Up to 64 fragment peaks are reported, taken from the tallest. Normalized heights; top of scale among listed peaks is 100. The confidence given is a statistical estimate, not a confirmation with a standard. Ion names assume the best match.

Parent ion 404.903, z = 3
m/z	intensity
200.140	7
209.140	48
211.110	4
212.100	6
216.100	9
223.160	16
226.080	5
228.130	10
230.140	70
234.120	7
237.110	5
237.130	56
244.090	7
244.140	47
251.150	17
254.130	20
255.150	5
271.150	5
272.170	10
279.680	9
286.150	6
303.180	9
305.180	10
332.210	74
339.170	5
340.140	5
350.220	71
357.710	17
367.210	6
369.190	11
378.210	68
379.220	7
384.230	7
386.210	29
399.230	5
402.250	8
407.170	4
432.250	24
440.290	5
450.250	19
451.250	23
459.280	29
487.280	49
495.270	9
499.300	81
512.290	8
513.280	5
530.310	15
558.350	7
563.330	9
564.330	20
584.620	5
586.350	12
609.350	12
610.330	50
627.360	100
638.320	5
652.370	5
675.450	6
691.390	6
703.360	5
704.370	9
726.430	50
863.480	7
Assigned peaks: y2 = 272.170, y3 = 386.210, y4 = 499.300, y5 = 627.360, y6 = 726.430, y7 = 863.480, y7²⁺ = 432.250, b2 = 237.130, b3 = 350.220, b4 = 487.280, b4²⁺ = 244.140, b5 = 586.350, b6²⁺ = 357.710, y2-NH3 = 255.150, y3-NH3 = 369.190, y5-NH3 = 610.330, b3-H2O = 332.210, a2 = 209.140, a5 = 558.350, precursor-NH3³⁺ = 399.230, internal-LH = 251.150, internal-NR = 271.150
Peptide candidates:
* HVLHVQLNRP 99%
Mods: none
Molecular formula: C54H89N19O13
Backbone bonds with an ion: 7 of 9
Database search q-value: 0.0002
Protein match: Delta(3,5)-Delta(2,4)-dienoyl-CoA isomerase, mitochondrial (Ech1, Q62651)
Position in protein: 65-74
Organism: Rattus norvegicus
Measured neutral mass: 1211.687 Da
Termini: one end was not made by the enzyme

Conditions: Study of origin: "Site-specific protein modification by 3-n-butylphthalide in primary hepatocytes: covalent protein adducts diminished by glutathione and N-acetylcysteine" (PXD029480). The sample comes from Rattus norvegicus. Proteolytic enzyme: trypsin. The instrument in this experiment was Q Exactive HF-X.